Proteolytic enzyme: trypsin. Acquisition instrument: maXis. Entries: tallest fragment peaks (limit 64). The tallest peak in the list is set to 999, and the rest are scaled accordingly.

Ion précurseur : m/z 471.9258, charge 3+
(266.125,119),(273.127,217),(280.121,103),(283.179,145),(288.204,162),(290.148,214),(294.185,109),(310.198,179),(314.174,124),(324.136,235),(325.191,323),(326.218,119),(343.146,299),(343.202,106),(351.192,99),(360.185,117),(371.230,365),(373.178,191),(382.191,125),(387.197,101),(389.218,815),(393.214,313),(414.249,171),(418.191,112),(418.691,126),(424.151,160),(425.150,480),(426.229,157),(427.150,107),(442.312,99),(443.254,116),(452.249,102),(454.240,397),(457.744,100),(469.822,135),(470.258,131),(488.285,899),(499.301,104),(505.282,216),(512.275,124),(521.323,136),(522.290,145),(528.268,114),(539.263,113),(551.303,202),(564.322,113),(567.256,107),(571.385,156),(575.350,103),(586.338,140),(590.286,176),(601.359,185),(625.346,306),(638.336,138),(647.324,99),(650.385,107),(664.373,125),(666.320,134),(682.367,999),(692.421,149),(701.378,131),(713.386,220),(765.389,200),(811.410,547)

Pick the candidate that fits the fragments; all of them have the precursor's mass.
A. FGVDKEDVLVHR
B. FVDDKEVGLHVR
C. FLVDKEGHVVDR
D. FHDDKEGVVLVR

C - FLVDKEGHVVDR. Matched b and y ions: 0 for A, 0 for B, 7 for C and 0 for D.

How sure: 99%
Identified fragments: 290.148 [y2], 314.174 [int. VVD], 343.202 [int. VDK], 389.218 [y3], 470.258 [y8^2], 488.285 [y4], 625.346 [y5], 682.367 [y6], 811.410 [y7]